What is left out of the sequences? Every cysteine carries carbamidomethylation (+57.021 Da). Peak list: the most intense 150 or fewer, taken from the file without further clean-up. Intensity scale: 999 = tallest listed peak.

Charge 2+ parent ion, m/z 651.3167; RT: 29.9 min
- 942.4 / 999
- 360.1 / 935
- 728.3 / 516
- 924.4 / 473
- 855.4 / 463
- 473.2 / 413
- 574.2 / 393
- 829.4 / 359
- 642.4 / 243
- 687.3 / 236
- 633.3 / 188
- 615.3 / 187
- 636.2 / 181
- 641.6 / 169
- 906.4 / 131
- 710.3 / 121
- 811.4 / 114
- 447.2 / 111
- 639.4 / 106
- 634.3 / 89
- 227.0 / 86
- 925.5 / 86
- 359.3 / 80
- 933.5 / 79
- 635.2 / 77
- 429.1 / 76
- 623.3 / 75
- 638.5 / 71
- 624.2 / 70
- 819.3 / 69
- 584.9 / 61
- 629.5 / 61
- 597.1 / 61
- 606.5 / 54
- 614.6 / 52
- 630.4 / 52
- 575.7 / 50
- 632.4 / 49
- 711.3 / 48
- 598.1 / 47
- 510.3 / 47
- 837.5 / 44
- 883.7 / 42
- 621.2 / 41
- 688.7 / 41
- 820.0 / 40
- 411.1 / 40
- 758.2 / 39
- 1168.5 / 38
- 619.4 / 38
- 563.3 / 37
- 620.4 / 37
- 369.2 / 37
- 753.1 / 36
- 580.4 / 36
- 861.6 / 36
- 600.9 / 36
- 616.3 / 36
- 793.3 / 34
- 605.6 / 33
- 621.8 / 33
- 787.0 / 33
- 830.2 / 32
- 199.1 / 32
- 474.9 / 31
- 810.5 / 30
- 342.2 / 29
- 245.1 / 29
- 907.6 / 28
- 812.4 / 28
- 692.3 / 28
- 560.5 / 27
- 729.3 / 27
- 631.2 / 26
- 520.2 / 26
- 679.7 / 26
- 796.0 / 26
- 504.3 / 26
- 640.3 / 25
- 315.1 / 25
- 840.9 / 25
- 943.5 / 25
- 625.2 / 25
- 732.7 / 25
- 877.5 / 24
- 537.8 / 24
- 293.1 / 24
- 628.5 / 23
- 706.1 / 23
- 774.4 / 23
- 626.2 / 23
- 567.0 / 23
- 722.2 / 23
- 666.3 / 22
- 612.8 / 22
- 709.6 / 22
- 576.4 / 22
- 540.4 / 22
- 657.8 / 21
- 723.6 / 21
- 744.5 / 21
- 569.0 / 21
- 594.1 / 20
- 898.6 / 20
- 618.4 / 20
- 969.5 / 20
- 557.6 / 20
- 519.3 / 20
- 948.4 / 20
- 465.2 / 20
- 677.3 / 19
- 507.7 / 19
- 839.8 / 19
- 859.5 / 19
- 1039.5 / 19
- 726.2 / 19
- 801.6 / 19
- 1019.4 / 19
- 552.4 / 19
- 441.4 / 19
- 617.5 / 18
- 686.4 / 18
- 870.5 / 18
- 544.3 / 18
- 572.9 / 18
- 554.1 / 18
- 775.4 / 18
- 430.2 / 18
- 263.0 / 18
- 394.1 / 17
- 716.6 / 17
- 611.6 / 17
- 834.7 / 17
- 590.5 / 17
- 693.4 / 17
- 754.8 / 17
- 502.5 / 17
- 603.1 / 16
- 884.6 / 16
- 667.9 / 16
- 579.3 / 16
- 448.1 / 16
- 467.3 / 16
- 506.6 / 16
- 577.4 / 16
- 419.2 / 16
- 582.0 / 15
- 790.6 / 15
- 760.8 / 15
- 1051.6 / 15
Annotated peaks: y3 +PED = 360.1; y4 +L = 473.2; y5 +T = 574.2; y6 +L = 687.3; y8 +PA = 855.4; y9 +N = 969.5; b5 = 447.2; b7 +PA = 615.3; b8 +L = 728.3; b9 +T = 829.4; b10 +L = 942.4; b12 +PE = 1168.5; y2-H2O = 245.1; b4-H2O = 315.1; b5-H2O = 429.1; b8-H2O = 710.3; b9-H2O = 811.4; b10-H2O = 924.4; parent-H2O^2 = 642.4; b5 13C = 448.1; b7 13C = 616.3; b8 13C = 729.3; b9 13C = 830.2; b10-H2O 13C = 925.5; b10 13C = 943.5
ID: SASSNPALTLPED, 99%
Formula: C54H88N14O23
Calculated mass: 1300.6147 Da
Precursor mass error: +3.2 ppm
Source protein: Type 1 encapsulin shell protein (enc, I6WZG6)
Location: 133-145
Cleavage: one end was not made by the enzyme

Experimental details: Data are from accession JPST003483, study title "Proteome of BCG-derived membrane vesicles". Sample species: Mycobacterium tuberculosis variant bovis BCG. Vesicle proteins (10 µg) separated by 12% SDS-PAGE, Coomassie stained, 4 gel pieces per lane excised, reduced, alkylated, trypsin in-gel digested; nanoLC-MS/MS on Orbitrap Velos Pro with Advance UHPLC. Sample conditions: strain: BCG; material: membrane vesicles; extract: SDS-PAGE in-gel tryptic digest. The proteins were cleaved with trypsin. Acquisition instrument: LTQ Orbitrap Velos Pro. The fragment scans are low resolution (about ±0.5 m/z).